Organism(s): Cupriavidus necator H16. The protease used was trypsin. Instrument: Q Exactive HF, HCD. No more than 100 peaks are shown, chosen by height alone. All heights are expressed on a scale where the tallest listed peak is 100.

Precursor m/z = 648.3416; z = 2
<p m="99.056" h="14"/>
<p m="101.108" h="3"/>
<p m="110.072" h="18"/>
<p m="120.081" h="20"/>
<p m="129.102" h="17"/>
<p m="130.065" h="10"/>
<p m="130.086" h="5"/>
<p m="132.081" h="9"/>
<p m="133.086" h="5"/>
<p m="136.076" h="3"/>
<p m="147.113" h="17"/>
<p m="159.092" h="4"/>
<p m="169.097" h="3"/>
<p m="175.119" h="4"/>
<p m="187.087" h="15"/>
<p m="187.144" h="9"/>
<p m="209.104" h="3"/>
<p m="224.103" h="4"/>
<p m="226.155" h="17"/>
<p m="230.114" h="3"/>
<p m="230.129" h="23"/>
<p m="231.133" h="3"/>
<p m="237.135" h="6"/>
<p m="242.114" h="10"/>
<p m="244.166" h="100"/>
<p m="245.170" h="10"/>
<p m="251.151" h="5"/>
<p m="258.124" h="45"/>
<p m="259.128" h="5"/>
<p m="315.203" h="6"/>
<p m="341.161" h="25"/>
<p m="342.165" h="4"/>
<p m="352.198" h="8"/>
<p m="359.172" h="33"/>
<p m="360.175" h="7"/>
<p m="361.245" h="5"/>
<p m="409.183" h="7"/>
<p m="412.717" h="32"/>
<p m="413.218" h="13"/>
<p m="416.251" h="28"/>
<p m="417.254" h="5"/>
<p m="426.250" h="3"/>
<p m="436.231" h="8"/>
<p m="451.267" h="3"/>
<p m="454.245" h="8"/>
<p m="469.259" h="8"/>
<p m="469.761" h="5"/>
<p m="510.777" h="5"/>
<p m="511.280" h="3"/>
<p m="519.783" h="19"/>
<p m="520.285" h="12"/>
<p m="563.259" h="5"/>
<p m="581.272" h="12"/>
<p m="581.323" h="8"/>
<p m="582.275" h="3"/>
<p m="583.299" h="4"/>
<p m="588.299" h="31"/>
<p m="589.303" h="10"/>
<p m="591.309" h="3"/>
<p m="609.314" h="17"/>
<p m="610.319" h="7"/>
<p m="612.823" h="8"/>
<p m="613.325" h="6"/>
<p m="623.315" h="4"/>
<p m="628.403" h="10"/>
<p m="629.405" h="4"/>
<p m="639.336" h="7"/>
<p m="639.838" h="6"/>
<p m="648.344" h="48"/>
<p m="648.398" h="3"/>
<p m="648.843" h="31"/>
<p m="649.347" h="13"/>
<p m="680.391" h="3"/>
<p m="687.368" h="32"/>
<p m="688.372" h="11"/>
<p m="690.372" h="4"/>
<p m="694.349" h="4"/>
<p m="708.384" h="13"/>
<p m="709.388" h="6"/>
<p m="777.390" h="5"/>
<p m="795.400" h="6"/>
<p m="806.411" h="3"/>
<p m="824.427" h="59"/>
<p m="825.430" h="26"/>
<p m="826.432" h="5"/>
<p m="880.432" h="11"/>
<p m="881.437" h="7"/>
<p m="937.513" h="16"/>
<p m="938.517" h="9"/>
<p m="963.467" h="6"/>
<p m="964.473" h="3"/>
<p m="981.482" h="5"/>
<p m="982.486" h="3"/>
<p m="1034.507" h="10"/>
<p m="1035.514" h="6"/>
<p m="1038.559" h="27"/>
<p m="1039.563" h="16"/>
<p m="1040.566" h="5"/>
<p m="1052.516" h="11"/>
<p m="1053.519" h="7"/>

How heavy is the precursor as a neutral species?
Take the m/z, subtract 1.00728, multiply what remains by 2, and you get 1294.669 Da.

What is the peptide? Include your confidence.
1. AWTIHVGDTAPK (prob. 99%)

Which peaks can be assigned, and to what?
147.113 y1; 244.166 y2; 315.203 y3; 416.251 y4; 588.299 y6; 687.368 y7; 824.427 y8; 412.717 y8²⁺; 937.513 y9; 469.259 y9²⁺; 1038.559 y10; 519.783 y10²⁺; 612.823 y11²⁺; 258.124 b2; 359.172 b3; 609.314 b5; 708.384 b6; 880.432 b8; 981.482 b9; 1052.516 b10; 129.102 y1-H2O; 130.086 y1-NH3; 226.155 y2-H2O; 806.411 y8-H2O; 510.777 y10-H2O²⁺; 341.161 b3-H2O; 454.245 b4-H2O; 591.309 b5-H2O; 690.372 b6-H2O; 963.467 b9-H2O; 1034.507 b10-H2O; 230.129 a2; 581.323 a5; 680.391 a6; 639.336 precursor-H2O²⁺; 648.344 precursor²⁺; 169.097 int(AP); 237.135 int(HV); 251.151 int(IH); 352.198 int(TIH); 409.183 int(HVGD); 451.267 int(TIHV); 101.108 Imm-K; 110.072 Imm-H; 159.092 Imm-W; 231.133 a2+i; 245.170 y2+i; 259.128 b2+i; 342.165 b3-H2O+i; 360.175 b3+i; 413.218 y8²⁺+i; 417.254 y4+i; 469.761 y9²⁺+i; 511.280 y10-H2O²⁺+i; 520.285 y10²⁺+i; 589.303 y6+i; 610.319 b5+i; 613.325 y11²⁺+i; 639.838 precursor-H2O²⁺+i; 648.843 precursor²⁺+i; 649.347 precursor²⁺+2i; 688.372 y7+i; 709.388 b6+i; 825.430 y8+i; 826.432 y8+2i; 881.437 b8+i; 938.517 y9+i; 964.473 b9-H2O+i; 982.486 b9+i; 1035.514 b10-H2O+i; 1039.563 y10+i; 1040.566 y10+2i; 1053.519 b10+i

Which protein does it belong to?
Ribosome-binding ATPase YchF (ychF, Q0K6G9), residues 292 to 303.

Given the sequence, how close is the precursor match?
Calculated m/z 648.3408 implies an error of +1.3 ppm.

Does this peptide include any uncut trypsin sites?
The peptide contains none.

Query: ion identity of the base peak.
The peak at m/z 244.166 belongs to y2, i.e. the last 2 residues (PK), charge 1+.